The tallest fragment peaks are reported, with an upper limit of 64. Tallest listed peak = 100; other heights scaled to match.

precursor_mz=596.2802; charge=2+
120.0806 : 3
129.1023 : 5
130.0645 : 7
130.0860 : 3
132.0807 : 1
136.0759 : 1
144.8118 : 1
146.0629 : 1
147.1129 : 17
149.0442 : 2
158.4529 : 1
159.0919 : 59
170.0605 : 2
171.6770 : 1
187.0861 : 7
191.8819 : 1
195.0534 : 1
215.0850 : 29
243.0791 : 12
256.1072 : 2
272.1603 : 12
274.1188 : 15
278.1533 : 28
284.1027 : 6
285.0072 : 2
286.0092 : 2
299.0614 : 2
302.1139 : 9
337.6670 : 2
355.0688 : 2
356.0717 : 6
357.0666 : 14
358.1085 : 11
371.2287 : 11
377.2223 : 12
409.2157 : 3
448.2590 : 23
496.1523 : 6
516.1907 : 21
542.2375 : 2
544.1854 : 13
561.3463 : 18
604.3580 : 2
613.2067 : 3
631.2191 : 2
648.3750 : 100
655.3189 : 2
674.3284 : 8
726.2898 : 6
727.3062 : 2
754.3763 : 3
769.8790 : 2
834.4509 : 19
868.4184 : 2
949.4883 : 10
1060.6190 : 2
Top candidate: C(pyrocam)VDWSLAVMK
Estimated confidence: 0.75
Fragment assignments:
129.10 → y(1)-H2O
130.09 → y(1)-NH3
147.11 → y(1)
159.09 → imm(W)
215.09 → a(2)
243.08 → b(2)
256.11 → int. WS-H2O
272.16 → int. SLA
274.12 → int. WS
278.15 → y(2)
302.11 → int. DW
358.11 → b(3)
371.23 → int. SLAV
377.22 → y(3)
409.22 → y(7)-NH3++
448.26 → y(4)
516.19 → a(4)
544.19 → b(4)
561.35 → y(5)
613.21 → b(5)-H2O
631.22 → b(5)
648.38 → y(6)
726.29 → b(6)-H2O
834.45 → y(7)
949.49 → y(8)

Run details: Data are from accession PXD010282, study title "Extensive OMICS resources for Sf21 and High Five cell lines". Species in the dataset: Spodoptera frugiperda and Trichoplusia ni. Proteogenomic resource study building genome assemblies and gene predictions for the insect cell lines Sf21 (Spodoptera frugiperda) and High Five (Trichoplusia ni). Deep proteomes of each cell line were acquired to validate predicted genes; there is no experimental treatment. Experimental condition: strain: High Five; material: cells; extract: tryptic peptides, high pH reversed-phase prefractionated; method: MaxQuant Andromeda peak list, HCD FTMS. The digesting enzyme was trypsin. Fragment peaks have been charge-reduced to 1+ wherever their charge could be determined.